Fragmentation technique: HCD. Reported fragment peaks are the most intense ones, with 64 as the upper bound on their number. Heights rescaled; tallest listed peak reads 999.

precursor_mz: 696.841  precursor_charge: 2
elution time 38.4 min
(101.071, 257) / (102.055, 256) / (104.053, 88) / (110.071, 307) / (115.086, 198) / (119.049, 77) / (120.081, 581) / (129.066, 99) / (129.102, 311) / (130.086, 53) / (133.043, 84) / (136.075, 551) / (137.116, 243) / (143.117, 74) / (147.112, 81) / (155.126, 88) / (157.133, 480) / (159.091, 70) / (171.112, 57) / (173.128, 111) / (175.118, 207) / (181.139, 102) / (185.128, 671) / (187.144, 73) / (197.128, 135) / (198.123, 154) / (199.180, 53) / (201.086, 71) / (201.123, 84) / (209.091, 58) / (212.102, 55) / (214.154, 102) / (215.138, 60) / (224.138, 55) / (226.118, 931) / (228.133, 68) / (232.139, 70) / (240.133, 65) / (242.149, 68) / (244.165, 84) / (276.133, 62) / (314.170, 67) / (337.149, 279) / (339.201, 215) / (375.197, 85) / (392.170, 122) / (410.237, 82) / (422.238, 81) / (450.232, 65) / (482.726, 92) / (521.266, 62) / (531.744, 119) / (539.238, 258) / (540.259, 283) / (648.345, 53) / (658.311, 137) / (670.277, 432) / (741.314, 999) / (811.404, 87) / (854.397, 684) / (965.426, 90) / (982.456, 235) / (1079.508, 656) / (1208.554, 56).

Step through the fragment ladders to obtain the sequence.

Given a precursor m/z of 696.841 and a charge of 2+, the neutral mass equals 1391.667 Da.

y series, reading in from the C-terminus, initial value water plus a proton (19.018):
y1 175.118: +156.100 = R
y2 232.139: +57.021 = G
y3 392.170: +160.031 = C(+57.02)
y4 539.238: +147.068 = F
y5 670.277: +131.039 = M
y6 741.314: +71.037 = A
y7 854.397: +113.083 = L/I
y8 982.456: +128.059 = Q
y9 1079.508: +97.052 = P
y10 1208.554: +129.046 = E
Delta mass, final y ion to intact peptide (MH+): 184.12 = possibly A + L/I (order not shown)

Starting from a proton (1.007), the b series reads from the N-terminus:
b2 185.128: +184.121 = possibly A + L/I (order not shown)
b3 314.170: +129.042 = E

These steps get as far as [184.121 Da]EPQLAMFC[+57.0215]GR, leaving the gaps open. Any L could be I.

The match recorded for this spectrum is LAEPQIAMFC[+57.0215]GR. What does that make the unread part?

Gap 184.121 -> LA (184.121)
Its calculated mass is 1391.669 Da, and the precursor gives 1391.667.

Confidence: 0.99
Marked peaks: imm Q (101.071), imm E (102.055), imm M (104.053), imm F (120.081), imm C(cam) (133.043), a2 (157.133), y1 (175.118), b2 (185.128), internal PQ-28 (198.123), internal AE (201.086), internal QI-28 (214.154), internal PQ (226.118), y2 (232.139), internal QI (242.149), b3 (314.170), internal PQI (339.201), y3 (392.170), internal PQIA (410.237), b5-18 (521.266), y9-17^2 (531.744), y4 (539.238), y9^2 (540.259), y5 (670.277), y6 (741.314), y7 (854.397), y8-17 (965.426), y8 (982.456), y9 (1079.508), y10 (1208.554)